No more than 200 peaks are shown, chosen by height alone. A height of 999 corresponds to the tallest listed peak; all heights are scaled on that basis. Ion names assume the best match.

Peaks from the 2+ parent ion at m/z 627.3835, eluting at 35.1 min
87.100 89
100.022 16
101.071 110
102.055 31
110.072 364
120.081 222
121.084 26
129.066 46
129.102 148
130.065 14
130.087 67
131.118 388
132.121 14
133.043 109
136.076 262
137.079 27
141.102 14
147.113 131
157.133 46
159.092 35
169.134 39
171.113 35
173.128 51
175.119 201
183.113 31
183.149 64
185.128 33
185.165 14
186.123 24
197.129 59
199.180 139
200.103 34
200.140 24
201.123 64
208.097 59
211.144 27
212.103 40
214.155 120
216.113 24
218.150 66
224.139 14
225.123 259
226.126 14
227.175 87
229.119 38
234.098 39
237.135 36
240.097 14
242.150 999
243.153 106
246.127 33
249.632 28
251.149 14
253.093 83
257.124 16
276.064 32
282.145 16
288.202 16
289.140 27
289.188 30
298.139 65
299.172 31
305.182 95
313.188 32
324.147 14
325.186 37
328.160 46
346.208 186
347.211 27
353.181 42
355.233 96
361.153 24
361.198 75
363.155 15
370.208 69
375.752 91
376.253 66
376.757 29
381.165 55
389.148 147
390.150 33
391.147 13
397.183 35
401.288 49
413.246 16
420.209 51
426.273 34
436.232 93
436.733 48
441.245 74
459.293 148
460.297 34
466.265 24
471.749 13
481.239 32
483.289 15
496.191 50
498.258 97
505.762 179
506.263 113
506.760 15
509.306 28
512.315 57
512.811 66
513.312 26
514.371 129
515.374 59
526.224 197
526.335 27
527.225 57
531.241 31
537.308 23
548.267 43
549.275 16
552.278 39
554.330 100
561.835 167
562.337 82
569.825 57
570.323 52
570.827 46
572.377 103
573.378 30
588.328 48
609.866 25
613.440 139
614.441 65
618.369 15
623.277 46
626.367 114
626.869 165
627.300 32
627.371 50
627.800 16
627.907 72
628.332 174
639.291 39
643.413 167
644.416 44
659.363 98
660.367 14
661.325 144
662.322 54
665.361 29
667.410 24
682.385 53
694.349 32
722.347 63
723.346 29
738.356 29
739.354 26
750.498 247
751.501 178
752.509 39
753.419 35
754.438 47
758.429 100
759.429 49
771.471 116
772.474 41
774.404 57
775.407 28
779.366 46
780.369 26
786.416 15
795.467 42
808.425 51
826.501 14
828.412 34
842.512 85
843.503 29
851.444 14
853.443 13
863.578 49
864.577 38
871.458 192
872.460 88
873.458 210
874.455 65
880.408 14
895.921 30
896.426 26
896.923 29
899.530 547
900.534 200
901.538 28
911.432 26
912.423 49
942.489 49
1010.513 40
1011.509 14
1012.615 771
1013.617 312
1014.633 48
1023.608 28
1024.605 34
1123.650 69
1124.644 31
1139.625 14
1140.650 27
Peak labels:
147.113  y1
218.150  y2
289.188  y3
346.208  y4
459.293  y5
572.377  y6
643.413  y7
771.471  y8
842.512  y9
899.530  y10
1012.615  y11
242.150  b2
355.233  b3
483.289  b5
682.385  b7
795.467  b8
129.102  y1-H2O
130.087  y1-NH3
200.140  y2-H2O
201.123  y2-NH3
754.438  y8-NH3
413.246  y9-NH3++
1123.650  y12-NH3
224.139  b2-H2O
225.123  b2-NH3
466.265  b5-NH3
665.361  b7-NH3
214.155  a2
200.103  internal GAA
257.124  internal GAQ
299.172  internal QLG
313.188  internal QAL
328.160  internal GAQA
370.208  internal QLGA
426.273  internal QALL
101.071  Q immonium
226.126  b2-NH3 13C
243.153  b2 13C
347.211  y4 13C
460.297  y5 13C
573.378  y6 13C
644.416  y7 13C
772.474  y8 13C
900.534  y10 13C
901.538  y10 13C2
1013.617  y11 13C
1124.644  y12-NH3 13C
Assignment: IQLGAQALLGAAK (99%)
Formula: C56H100N16O16
Theoretical neutral mass: 1252.7503 Da
Bonds covered: 11 of 12
Taxon: Homo sapiens
Residues whose order the peaks leave open: I1-Q2

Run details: Organism of origin: Homo sapiens. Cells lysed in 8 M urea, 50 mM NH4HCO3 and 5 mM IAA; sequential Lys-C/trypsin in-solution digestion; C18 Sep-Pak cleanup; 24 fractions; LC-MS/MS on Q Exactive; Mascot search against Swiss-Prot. The sample: run type: fraction series; strain: Hep3B; material: cells; health: hepatocellular carcinoma; method: Q Exactive, data-dependent LC-MS/MS; fraction: fraction 16. The method of fragmentation was HCD.